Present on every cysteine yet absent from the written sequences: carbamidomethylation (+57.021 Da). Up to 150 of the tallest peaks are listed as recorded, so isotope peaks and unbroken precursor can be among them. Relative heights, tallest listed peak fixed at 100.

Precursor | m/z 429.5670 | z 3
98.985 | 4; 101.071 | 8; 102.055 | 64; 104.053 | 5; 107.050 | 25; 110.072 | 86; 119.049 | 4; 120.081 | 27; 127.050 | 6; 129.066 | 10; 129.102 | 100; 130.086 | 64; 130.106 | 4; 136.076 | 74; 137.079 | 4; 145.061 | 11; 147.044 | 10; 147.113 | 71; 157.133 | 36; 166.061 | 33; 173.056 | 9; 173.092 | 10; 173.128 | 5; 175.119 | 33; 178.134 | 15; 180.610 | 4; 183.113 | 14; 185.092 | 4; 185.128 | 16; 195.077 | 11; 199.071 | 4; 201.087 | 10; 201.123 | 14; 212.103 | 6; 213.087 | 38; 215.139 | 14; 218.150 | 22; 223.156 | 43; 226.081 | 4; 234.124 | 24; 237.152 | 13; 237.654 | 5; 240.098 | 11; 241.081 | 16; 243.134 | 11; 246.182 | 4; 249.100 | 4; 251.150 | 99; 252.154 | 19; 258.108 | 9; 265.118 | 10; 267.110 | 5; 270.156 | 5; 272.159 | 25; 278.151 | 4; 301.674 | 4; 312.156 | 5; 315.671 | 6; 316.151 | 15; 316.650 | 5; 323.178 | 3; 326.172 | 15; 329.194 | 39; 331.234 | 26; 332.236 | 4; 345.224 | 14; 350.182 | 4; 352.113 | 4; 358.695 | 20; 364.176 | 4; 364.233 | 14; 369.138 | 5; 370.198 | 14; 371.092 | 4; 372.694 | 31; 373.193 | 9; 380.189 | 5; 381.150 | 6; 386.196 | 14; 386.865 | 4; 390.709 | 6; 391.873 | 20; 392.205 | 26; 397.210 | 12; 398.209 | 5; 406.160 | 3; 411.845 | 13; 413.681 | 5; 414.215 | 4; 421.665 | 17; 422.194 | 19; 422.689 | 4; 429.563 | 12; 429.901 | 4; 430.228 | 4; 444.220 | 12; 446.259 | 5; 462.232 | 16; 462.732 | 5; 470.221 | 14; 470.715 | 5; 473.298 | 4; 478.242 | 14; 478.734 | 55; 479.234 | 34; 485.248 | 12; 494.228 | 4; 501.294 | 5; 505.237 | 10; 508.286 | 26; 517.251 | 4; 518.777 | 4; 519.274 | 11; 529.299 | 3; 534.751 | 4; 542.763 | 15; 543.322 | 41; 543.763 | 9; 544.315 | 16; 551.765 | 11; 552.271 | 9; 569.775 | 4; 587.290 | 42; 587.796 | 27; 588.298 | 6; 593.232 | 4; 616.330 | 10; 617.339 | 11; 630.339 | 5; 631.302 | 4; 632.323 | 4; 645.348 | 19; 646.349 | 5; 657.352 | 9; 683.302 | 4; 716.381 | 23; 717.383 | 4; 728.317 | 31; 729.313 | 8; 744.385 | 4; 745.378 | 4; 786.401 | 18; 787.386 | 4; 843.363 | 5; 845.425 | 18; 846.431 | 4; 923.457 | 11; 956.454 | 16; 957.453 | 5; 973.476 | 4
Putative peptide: LHLHENPDLAK (99%)
Modified residues: none
Monoisotopic mass: 1285.6779 Da
Bonds covered: 10 of 10
From protein: Nck-associated protein 1-like (NCKAP1L, P55160)
Location: 503-513
Observed mass: 1285.679 Da
Assignments:
y1	147.11
y2	218.15
y3	331.23
y4	446.26
y5	543.32
y5²⁺	272.16
y6	657.35
y7	786.40
y8	923.46
y8²⁺	462.23
y9²⁺	518.78
y10³⁺	391.87
b2	251.15
b3	364.23
b4	501.29
b5	630.34
b5²⁺	315.67
b6	744.39
b6²⁺	372.69
b8	956.45
b8²⁺	478.73
y1-H2O	129.10
y1-NH3	130.09
y2-NH3	201.12
b6-NH3²⁺	364.18
b8-NH3²⁺	470.22
a2	223.16
a4	473.30
precursor³⁺	429.56
internal PDL	326.17
internal HEN	381.15
internal PDLA	397.21
internal HLHE	517.25
imm(E)	102.06
imm(H)	110.07
y1-H2O 13C	130.11
b2 13C	252.15
y3 13C	332.24
b6²⁺ 13C	373.19
y10³⁺ 13C	392.21
internal PDLA 13C	398.21
precursor³⁺ 13C	429.90
y8²⁺ 13C	462.73
b8²⁺ 13C	479.23
b8 13C	957.45
Probable co-eluting peptide: LAEQEAHYAVR [z=3] - y1 175.12, b2 185.13, y3 345.22, y4 508.29, y5 645.35, y6 716.38, y7 845.43

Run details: The sample comes from Homo sapiens. Experimental condition: material: peripheral blood mononuclear cell nuclear extract; treatment: none (nuclear proteome); extract: nuclear extract, FASP digest; method: label-free, SAX fractionation; fraction: SAX pH 4. Ions fragmented via HCD.